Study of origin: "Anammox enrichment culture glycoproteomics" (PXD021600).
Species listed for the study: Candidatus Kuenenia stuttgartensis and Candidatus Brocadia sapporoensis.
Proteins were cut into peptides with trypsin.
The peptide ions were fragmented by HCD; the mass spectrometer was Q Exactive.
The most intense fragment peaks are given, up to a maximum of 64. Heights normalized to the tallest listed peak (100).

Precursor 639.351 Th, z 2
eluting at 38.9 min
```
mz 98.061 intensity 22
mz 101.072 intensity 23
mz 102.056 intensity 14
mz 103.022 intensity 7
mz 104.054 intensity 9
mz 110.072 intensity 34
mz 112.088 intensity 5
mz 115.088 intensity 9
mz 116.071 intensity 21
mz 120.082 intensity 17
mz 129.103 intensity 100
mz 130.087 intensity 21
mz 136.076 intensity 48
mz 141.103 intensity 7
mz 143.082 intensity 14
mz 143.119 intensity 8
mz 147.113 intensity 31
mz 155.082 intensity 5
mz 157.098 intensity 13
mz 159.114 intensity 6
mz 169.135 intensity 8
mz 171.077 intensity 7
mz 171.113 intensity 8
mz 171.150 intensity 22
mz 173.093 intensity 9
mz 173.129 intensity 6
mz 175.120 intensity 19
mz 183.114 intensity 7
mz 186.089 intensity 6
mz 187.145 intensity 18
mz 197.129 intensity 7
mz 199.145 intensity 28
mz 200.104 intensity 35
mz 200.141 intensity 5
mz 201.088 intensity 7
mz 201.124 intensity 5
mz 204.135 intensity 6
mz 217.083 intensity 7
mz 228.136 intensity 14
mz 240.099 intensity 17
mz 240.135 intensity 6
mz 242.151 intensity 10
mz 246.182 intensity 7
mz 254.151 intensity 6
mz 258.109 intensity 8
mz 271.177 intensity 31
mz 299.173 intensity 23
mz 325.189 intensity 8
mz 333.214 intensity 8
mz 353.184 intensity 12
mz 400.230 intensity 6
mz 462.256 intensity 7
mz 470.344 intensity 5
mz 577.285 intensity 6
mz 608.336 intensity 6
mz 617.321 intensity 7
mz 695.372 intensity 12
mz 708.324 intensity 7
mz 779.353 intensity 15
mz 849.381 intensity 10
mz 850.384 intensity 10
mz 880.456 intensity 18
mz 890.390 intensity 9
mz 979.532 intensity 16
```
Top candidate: AAGVVGQSGLQYK, 99%
Modifications: none; Elemental formula: C56H92N16O18; Share of listed intensity explained: 44%; Bond coverage: 7 of 12; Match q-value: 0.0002; From protein: tRNA uridine 5-carboxymethylaminomethyl modification enzyme MnmG (mnmG, A0A6G7GXH3); Residues: 133-145; Protein's organism: Kuenenia stuttgartiensis; Observed mass: 1276.687 Da; Order taken from the database: G6-Q7, G9-Y12
Labelled peaks:
```
mz 98.061 intensity 22 "unassigned"
mz 101.072 intensity 23 "immonium Q"
mz 102.056 intensity 14 "unassigned"
mz 103.022 intensity 7 "unassigned"
mz 104.054 intensity 9 "unassigned"
mz 110.072 intensity 34 "unassigned"
mz 112.088 intensity 5 "unassigned"
mz 115.088 intensity 9 "a2"
mz 116.071 intensity 21 "unassigned"
mz 120.082 intensity 17 "unassigned"
mz 129.103 intensity 100 "y1-H2O"
mz 130.087 intensity 21 "y1-NH3"
mz 136.076 intensity 48 "immonium Y"
mz 141.103 intensity 7 "unassigned"
mz 143.082 intensity 14 "b2"
mz 143.119 intensity 8 "unassigned"
mz 147.113 intensity 31 "y1"
mz 155.082 intensity 5 "unassigned"
mz 157.098 intensity 13 "unassigned"
mz 159.114 intensity 6 "unassigned"
mz 169.135 intensity 8 "unassigned"
mz 171.077 intensity 7 "unassigned"
mz 171.113 intensity 8 "unassigned"
mz 171.150 intensity 22 "unassigned"
mz 173.093 intensity 9 "unassigned"
mz 173.129 intensity 6 "unassigned"
mz 175.120 intensity 19 "unassigned"
mz 183.114 intensity 7 "unassigned"
mz 186.089 intensity 6 "unassigned"
mz 187.145 intensity 18 "unassigned"
mz 197.129 intensity 7 "unassigned"
mz 199.145 intensity 28 "unassigned"
mz 200.104 intensity 35 "b3"
mz 200.141 intensity 5 "unassigned"
mz 201.088 intensity 7 "unassigned"
mz 201.124 intensity 5 "unassigned"
mz 204.135 intensity 6 "unassigned"
mz 217.083 intensity 7 "unassigned"
mz 228.136 intensity 14 "int AGV"
mz 240.099 intensity 17 "unassigned"
mz 240.135 intensity 6 "unassigned"
mz 242.151 intensity 10 "unassigned"
mz 246.182 intensity 7 "unassigned"
mz 254.151 intensity 6 "unassigned"
mz 258.109 intensity 8 "unassigned"
mz 271.177 intensity 31 "a4"
mz 299.173 intensity 23 "b4"
mz 325.189 intensity 8 "unassigned"
mz 333.214 intensity 8 "unassigned"
mz 353.184 intensity 12 "unassigned"
mz 400.230 intensity 6 "unassigned"
mz 462.256 intensity 7 "unassigned"
mz 470.344 intensity 5 "unassigned"
mz 577.285 intensity 6 "unassigned"
mz 608.336 intensity 6 "y5"
mz 617.321 intensity 7 "unassigned"
mz 695.372 intensity 12 "y6"
mz 708.324 intensity 7 "unassigned"
mz 779.353 intensity 15 "unassigned"
mz 849.381 intensity 10 "unassigned"
mz 850.384 intensity 10 "unassigned"
mz 880.456 intensity 18 "y8"
mz 890.390 intensity 9 "unassigned"
mz 979.532 intensity 16 "y9"
```